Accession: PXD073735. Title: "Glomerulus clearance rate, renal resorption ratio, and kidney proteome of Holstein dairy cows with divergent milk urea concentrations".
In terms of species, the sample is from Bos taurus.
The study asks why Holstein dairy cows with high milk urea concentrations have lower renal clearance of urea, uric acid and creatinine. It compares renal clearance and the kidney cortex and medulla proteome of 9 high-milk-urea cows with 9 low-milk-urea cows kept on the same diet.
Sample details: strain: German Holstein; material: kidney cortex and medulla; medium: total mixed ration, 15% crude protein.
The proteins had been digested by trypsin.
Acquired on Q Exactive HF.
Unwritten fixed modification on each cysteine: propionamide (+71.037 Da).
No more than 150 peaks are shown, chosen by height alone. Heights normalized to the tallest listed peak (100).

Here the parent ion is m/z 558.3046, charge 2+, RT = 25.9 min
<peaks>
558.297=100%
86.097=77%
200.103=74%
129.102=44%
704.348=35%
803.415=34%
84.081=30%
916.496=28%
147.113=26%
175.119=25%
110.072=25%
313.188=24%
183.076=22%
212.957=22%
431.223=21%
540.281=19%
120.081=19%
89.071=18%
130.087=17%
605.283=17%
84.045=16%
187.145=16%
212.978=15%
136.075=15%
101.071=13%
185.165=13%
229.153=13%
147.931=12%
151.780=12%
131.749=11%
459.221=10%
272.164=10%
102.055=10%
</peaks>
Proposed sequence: AQLVVCQQR (99%)
Calculated mass: 1114.5917 Da | Mass error: +2.6 ppm | Explained intensity: 43% | From protein: Peptidyl-prolyl cis-trans isomerase FKBP4 (FKBP4, Q9TRY0) | Species: Bos taurus | Neutral mass: 1114.595 Da | Order not shown by the fragments: A1-Q2, C6-Q8
Matched peaks:
- 84.05: imm Q-NH3
- 86.10: imm L/I
- 101.07: imm Q
- 175.12: y1
- 183.08: b2-NH3
- 200.10: b2
- 313.19: b3
- 605.28: y4
- 704.35: y5
- 803.42: y6
- 916.50: y7